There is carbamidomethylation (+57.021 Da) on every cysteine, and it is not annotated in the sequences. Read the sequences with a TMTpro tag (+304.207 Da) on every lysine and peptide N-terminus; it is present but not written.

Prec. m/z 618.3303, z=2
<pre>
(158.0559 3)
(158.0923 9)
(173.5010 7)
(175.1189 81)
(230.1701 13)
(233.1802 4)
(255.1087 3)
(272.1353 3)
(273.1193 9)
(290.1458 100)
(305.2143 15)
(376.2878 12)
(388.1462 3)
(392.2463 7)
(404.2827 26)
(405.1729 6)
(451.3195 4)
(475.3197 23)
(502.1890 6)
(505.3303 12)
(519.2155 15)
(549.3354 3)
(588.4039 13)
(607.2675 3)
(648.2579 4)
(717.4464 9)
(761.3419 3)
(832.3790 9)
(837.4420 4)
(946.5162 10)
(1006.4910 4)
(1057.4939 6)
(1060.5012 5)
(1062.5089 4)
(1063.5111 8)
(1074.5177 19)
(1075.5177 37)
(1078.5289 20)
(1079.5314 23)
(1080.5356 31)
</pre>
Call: VALENDDR [0.99]
Modified residues: only the fixed ones
Elemental formula: C45[13C]7H87N13[15N]2O19
Theoretical neutral mass: 1234.6478 Da
Species: Rattus norvegicus
Order not shown by the fragments: none
Assignments: 175.12 (y1); 290.15 (y2); 405.17 (y3); 519.22 (y4); 648.26 (y5); 761.34 (y6); 832.38 (y7); 404.28 (b1); 475.32 (b2); 588.40 (b3); 717.45 (b4); 946.52 (b6); 158.09 (y1-NH3); 272.14 (y2-H2O); 273.12 (y2-NH3); 388.15 (y3-NH3); 502.19 (y4-NH3); 376.29 (a1); 305.21 (whole tag)

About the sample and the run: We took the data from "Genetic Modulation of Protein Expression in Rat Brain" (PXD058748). The biological material was derived from Rattus norvegicus. Experimental condition: material: whole brain. The peptides result from digestion with trypsin. For these measurements the instrument was Orbitrap Fusion and fragmentation was done by HCD.